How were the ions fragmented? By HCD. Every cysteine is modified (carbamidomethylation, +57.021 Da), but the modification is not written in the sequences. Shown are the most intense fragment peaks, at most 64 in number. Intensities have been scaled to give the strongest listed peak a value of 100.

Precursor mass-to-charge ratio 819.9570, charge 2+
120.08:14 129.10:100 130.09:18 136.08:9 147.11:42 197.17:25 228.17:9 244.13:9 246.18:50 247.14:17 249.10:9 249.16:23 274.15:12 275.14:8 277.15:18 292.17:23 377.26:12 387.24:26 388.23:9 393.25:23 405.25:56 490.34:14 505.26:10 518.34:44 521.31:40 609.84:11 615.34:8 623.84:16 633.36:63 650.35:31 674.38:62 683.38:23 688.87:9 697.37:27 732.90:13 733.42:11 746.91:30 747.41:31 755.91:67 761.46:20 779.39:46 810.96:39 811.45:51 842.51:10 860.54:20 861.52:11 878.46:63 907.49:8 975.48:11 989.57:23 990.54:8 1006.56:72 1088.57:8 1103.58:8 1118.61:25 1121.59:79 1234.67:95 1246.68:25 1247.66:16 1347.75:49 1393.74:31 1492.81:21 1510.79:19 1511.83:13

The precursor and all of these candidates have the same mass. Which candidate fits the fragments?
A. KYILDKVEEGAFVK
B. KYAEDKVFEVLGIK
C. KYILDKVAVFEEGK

Select A (KYILDKVEEGAFVK). How many b and y ions match? 26 for A, 8 for B and 18 for C.

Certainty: 99%
Fragment matches: y1 (147.11), y2 (246.18), y3 (393.25), y5 (521.31), y6 (650.35), y7 (779.39), y8 (878.46), y9 (1006.56), y10 (1121.59), y11 (1234.67), y12 (1347.75), y12++ (674.38), y13++ (755.91), b2 (292.17), b3 (405.25), b4 (518.34), b5 (633.36), b6 (761.46), b8 (989.57), b9 (1118.61), b11 (1246.68), b11++ (623.84), b12 (1393.74), b12++ (697.37), b13 (1492.81), b13++ (746.91), y1-H2O (129.10), y1-NH3 (130.09), y2-H2O (228.17), y10-H2O (1103.58), b2-H2O (274.15), b2-NH3 (275.14), b3-H2O (387.24), b3-NH3 (388.23), b7-H2O (842.51), a3 (377.26), a4 (490.34), precursor-H2O++ (810.96), precursor-NH3++ (811.45), internal DK (244.13), internal FV (247.14), internal YI-CO (249.16), internal YI (277.15), internal YILD (505.26), F immonium (120.08), Y immonium (136.08), b13++ isotope (747.41)